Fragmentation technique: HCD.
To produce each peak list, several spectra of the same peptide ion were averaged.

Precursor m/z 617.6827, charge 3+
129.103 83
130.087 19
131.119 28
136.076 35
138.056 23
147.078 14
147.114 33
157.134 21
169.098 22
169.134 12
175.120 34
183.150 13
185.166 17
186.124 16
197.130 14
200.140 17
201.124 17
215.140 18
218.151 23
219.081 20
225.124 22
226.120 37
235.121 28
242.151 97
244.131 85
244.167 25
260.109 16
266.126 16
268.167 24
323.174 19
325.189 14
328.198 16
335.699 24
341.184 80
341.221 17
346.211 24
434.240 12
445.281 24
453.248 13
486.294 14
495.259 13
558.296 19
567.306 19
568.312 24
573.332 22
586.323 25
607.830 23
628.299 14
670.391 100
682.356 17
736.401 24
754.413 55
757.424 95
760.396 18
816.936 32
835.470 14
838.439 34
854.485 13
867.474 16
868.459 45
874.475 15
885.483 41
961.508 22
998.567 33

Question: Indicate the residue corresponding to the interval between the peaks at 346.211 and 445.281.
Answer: A difference of 99.070 is observed; it matches valine (V), residue mass 99.068.

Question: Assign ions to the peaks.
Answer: 147.114 (y_1) | 218.151 (y_2) | 346.211 (y_3) | 445.281 (y_4) | 670.391 (y_6) | 335.699 (y_6^2) | 757.424 (y_7) | 885.483 (y_8) | 998.567 (y_9) | 242.151 (b_2) | 341.221 (b_3) | 586.323 (b_6) | 754.413 (b_8) | 129.103 (y_1-18) | 130.087 (y_1-17) | 200.140 (y_2-18) | 201.124 (y_2-17) | 328.198 (y_3-18) | 867.474 (y_8-18) | 868.459 (y_8-17) | 434.240 (y_8-18^2) | 225.124 (b_2-17) | 568.312 (b_6-18) | 736.401 (b_8-18) | 835.470 (b_9-18) | 169.098 (internal PA) | 226.120 (internal PQ) | 268.167 (internal PAV) | 325.189 (internal PQV) | 453.248 (internal PQVQ)

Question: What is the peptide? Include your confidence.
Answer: IQVTGSPAVLQSPQVQAK, probability 0.99

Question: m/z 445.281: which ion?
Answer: At m/z 445.281: y_4, corresponding to the last 4 residues (VQAK), charge 1+.

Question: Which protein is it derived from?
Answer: High frequency lysogenization protein HflD (hflD, P25746), residues 149 to 166.

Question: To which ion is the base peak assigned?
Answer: The ion y_6 gives the peak at m/z 670.391; it corresponds to the last 6 residues (PQVQAK), charge 1+.

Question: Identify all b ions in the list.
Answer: b2, b3, b6 and b8.